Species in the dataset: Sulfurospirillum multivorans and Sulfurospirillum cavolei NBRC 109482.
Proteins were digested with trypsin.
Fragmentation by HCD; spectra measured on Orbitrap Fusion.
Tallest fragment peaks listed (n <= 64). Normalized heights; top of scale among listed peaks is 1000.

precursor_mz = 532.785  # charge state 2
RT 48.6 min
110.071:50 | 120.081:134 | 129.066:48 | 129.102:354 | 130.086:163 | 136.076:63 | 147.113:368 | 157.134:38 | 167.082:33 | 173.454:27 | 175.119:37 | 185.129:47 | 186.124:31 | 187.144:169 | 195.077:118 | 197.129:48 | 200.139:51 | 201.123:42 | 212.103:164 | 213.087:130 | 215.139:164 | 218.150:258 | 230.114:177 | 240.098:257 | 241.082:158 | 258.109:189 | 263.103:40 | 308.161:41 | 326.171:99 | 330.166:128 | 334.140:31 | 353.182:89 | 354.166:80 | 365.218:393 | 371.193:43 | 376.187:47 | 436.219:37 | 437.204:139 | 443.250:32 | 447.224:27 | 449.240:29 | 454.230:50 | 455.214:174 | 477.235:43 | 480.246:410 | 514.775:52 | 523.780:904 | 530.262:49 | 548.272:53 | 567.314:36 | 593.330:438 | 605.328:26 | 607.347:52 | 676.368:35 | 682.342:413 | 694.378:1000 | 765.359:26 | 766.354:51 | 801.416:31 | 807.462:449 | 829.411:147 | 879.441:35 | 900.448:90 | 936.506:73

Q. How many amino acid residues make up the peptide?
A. 9 residues in total.

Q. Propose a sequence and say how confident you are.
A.
* QEITLDFAK (firm, 99%)

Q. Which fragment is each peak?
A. 120.081 is immonium F | 129.102 is y1-H2O | 130.086 is y1-NH3 | 147.113 is y1 | 187.144 is int(IT-CO) | 197.129 is int(IT-H2O) | 200.139 is y2-H2O | 201.123 is y2-NH3 | 215.139 is int(IT) | 218.150 is y2 | 230.114 is a2 | 240.098 is b2-H2O | 241.082 is b2-NH3 | 258.109 is b2 | 263.103 is int(DF) | 330.166 is int(TLD) | 334.140 is int(DFA) | 353.182 is b3-H2O | 354.166 is b3-NH3 | 365.218 is y3 | 371.193 is b3 | 376.187 is int(LDF) | 443.250 is int(ITLD) | 447.224 is int(LDFA) | 454.230 is b4-H2O | 455.214 is b4-NH3 | 477.235 is int(TLDF) | 480.246 is y4 | 523.780 is p-H2O++ | 567.314 is b5-H2O | 593.330 is y5 | 676.368 is y6-H2O | 682.342 is b6-H2O | 694.378 is y6 | 807.462 is y7 | 829.411 is b7-H2O | 900.448 is b8-H2O | 936.506 is y8

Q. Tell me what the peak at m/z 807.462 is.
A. m/z 807.462 is labelled y7, which refers to the last 7 residues (ITLDFAK), charge 1+.

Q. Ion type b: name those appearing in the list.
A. b2 and b3.

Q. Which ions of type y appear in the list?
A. y1, y2, y3, y4, y5, y6, y7 and y8.